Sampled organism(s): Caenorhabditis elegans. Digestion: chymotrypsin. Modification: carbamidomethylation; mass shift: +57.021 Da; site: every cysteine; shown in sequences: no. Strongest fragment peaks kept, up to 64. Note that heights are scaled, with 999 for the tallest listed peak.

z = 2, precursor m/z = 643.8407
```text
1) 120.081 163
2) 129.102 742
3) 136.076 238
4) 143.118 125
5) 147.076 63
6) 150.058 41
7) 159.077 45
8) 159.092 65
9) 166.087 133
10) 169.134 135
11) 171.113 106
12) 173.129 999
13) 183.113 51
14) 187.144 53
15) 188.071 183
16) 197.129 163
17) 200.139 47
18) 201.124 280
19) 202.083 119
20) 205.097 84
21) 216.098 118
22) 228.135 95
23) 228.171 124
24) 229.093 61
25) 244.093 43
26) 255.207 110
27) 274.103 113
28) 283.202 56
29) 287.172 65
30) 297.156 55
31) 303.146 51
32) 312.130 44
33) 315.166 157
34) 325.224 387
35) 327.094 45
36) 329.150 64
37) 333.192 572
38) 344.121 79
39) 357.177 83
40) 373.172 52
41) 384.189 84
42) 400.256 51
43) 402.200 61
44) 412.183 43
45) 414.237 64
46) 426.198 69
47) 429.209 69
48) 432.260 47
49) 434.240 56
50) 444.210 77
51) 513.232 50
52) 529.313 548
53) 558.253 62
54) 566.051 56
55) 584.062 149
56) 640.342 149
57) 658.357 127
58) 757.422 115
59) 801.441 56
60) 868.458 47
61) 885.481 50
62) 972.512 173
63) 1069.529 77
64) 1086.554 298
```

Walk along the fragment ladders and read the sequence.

Charge 2+ and m/z 643.8407 put the neutral mass of the precursor at 1285.667 Da.

For the y series, read from the C-terminus and start from water plus a proton (19.018):
y1 205.097: +186.079 = W
y2 333.192: +128.095 = K
y3 432.260: +99.068 = V
y4 529.313: +97.053 = P
y5 658.357: +129.044 = E
y6 757.422: +99.065 = V
y7 885.481: +128.059 = Q
y8 972.512: +87.031 = S
y9 1086.554: +114.042 = N
From the final y ion to the whole peptide (MH+): 200.12 = a mass that would fit L/I + S, or T + V

b ions read from the N-terminal end; the starting point is a proton (1.007):
b2 201.124: +200.117 = a mass that would fit L/I + S, or T + V
b3 315.166: +114.042 = N
b4 402.200: +87.034 = S

From these steps alone: [gap 200.117]NSQVEPVKW.

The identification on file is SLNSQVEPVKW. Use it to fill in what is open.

SL accounts for the 200.117 gap (calc. 200.116).
The whole peptide comes to 1285.667 Da, against 1285.667 measured.

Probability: 99%
Peak assignments:
159.092 immonium W
169.134 int(PV-28)
173.129 a2
183.113 b2-18
197.129 int(PV)
200.139 int(LN-28)
201.124 b2
202.083 int(NS)
205.097 y1
216.098 int(SQ)
228.135 int(LN)
228.171 int(VK)
287.172 a3
297.156 b3-18
315.166 b3
325.224 int(PVK)
333.192 y2
357.177 int(QVE)
384.189 b4-18
402.200 b4
429.209 int(NSQV)
432.260 y3
434.240 y7-18(2+)
444.210 int(SQVE)
513.232 b5-17
529.313 y4
640.342 y5-18
658.357 y5
757.422 y6
868.458 y7-17
885.481 y7
972.512 y8
1069.529 y9-17
1086.554 y9